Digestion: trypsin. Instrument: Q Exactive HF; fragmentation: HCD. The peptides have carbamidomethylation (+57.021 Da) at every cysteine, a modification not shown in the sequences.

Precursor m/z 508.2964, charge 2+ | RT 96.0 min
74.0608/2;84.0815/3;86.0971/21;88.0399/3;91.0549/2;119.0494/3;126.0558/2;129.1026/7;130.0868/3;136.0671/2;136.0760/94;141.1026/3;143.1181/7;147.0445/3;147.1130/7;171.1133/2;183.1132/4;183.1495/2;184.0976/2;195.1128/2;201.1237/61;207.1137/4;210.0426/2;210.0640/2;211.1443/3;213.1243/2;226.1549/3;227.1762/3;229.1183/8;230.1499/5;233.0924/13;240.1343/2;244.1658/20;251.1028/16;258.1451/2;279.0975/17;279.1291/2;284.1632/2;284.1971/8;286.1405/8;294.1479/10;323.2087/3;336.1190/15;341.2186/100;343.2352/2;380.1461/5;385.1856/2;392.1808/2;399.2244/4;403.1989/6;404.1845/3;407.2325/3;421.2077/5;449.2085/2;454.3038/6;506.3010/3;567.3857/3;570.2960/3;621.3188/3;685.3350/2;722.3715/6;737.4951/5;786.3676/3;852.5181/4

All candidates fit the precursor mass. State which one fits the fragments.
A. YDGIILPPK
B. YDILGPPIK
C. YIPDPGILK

The answer is A, YDGIILPPK. Matching the b and y ions to the spectrum gives 11 for A, 6 for B and 2 for C.

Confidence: 99%
Fragment matches: Imm-K-17 (84.0815) | Imm-L/I (86.0971) | Imm-D (88.0399) | y1-18 (129.1026) | y1-17 (130.0868) | Imm-Y (136.0760) | int(GI-28) (143.1181) | y1 (147.1130) | int(GI) (171.1133) | int(LP-28) (183.1495) | int(PP) (195.1128) | int(LP) (211.1443) | y2-18 (226.1549) | int(II) (227.1762) | y2 (244.1658) | a2 (251.1028) | b2 (279.0975) | y5^2+ (284.1971) | int(DGI) (286.1405) | y3-18 (323.2087) | b3 (336.1190) | y3 (341.2186) | int(DGII) (399.2244) | a4 (421.2077) | b4 (449.2085) | y4 (454.3038) | y5 (567.3857) | y7 (737.4951) | y8 (852.5181)